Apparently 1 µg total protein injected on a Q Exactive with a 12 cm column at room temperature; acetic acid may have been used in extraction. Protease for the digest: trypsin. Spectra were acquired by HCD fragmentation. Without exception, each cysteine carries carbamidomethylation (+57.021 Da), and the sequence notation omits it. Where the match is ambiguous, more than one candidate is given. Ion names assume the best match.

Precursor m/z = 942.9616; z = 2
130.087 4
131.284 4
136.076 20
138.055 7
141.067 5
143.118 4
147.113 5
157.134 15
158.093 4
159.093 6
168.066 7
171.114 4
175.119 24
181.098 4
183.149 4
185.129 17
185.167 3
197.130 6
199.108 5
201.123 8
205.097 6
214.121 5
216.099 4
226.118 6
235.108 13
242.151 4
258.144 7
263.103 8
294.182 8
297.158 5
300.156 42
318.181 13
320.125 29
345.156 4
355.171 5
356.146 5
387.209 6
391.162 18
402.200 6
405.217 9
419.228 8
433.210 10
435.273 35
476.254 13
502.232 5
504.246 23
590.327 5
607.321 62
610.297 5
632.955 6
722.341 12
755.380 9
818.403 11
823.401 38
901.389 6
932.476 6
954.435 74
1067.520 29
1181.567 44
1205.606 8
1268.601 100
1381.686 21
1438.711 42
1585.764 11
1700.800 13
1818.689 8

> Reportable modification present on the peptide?
Nope.

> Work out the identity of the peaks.
* 143.12 = int. GL-CO
* 157.13 = a2
* 158.09 = y1-NH3
* 171.11 = int. GL
* 175.12 = y1
* 185.13 = b2
* 201.12 = int. LS
* 205.10 = int. FG
* 235.11 = int. DF-CO
* 258.14 = int. GLS
* 263.10 = int. DF
* 300.16 = b3
* 318.18 = int. FGL
* 320.13 = int. DFG
* 391.16 = int. ADFG
* 405.22 = int. FGLS
* 433.21 = int. DFGL
* 435.27 = y3
* 476.25 = a5
* 504.25 = b5
* 607.32 = y5
* 722.34 = y6
* 818.40 = b8
* 823.40 = y7
* 954.44 = y8
* 1067.52 = y9
* 1181.57 = y10
* 1268.60 = y11
* 1381.69 = y12
* 1438.71 = y13
* 1585.76 = y14
* 1700.80 = y15

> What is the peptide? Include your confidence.
IADFGLSNIMTDGDFLR (prob. 0.99)

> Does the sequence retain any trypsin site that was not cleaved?
None present.

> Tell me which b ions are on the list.
b2, b3, b5 and b8.

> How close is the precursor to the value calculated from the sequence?
Error -0.1 ppm vs. calculated m/z 942.9617.

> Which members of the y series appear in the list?
y1, y3, y5, y6, y7, y8, y9, y10, y11, y12, y13, y14 and y15.